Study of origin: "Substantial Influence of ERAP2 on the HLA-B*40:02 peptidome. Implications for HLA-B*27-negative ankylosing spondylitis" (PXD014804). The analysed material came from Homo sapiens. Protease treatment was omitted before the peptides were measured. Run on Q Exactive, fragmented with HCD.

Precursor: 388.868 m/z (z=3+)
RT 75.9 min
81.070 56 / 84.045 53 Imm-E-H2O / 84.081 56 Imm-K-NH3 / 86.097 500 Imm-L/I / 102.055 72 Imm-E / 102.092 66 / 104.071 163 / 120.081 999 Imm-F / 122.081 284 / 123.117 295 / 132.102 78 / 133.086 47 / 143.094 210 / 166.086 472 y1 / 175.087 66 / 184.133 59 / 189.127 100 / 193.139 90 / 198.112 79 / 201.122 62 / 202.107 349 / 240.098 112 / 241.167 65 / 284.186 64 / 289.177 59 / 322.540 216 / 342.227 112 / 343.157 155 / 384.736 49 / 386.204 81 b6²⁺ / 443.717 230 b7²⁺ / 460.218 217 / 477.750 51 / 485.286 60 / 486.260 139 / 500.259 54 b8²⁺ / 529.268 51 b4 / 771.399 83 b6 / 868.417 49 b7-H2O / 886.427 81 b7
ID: REKDLEDLF
Reliability: high, 99%
Chemical formula: C51H81N13O18
Calculated mass: 1163.5823 Da
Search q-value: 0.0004
Protein: Serine/arginine-rich splicing factor 9 (SRSF9, Q13242)
Location: 26-34
Stretches of unproven order: R1-D4, L5-E6